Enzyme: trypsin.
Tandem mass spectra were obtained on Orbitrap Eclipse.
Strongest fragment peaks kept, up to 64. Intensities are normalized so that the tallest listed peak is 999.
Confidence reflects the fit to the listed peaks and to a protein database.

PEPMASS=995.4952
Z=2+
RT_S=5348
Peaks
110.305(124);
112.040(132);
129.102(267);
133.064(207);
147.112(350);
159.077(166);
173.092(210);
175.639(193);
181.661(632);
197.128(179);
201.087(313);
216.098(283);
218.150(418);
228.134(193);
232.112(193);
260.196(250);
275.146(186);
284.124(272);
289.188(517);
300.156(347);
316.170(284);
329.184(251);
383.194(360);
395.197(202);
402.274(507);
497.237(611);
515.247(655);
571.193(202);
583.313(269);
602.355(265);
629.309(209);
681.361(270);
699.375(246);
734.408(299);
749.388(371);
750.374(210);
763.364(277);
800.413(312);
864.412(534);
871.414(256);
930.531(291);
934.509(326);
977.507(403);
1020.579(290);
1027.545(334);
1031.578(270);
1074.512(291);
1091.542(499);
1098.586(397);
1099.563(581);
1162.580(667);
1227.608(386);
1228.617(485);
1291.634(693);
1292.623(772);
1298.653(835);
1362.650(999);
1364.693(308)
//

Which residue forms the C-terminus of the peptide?
Lysine, K.

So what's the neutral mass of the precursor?
It comes to 1988.976 Da, via (m/z − 1.00728) × 2.

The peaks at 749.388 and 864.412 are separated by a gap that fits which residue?
The difference is 115.024, which corresponds to aspartate (D), residue mass 115.027.

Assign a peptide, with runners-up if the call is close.
1) ADLTGGLAEANLDM[Oxidation]AELAAK: near certain

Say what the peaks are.
147.112,y1
218.150,y2
289.188,y3
402.274,y4
602.355,y6
749.388,y7
864.412,y8
977.507,y9
1091.542,y10
1162.580,y11
1291.634,y12
1362.650,y13
300.156,b3
515.247,b6
699.375,b8
129.102,y1-H2O
800.413,y8-CH4SO
1027.545,y10-CH4SO
1074.512,y10-NH3
1098.586,y11-CH4SO
1298.653,y13-CH4SO
383.194,b4-H2O
497.237,b6-H2O
681.361,b8-H2O
159.077,a2
173.092,internal-AE-CO
201.087,internal-AE
216.098,internal-TGG
228.134,internal-NL
329.184,internal-LTGG

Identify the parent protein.
Probable fatty acid synthase Fas (Fatty acid synthetase) (fas, P95029), residues 2372 to 2391.

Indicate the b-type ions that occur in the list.
b3, b6 and b8.

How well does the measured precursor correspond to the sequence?
With a calculated m/z of 995.4935, the error comes to +1.7 ppm.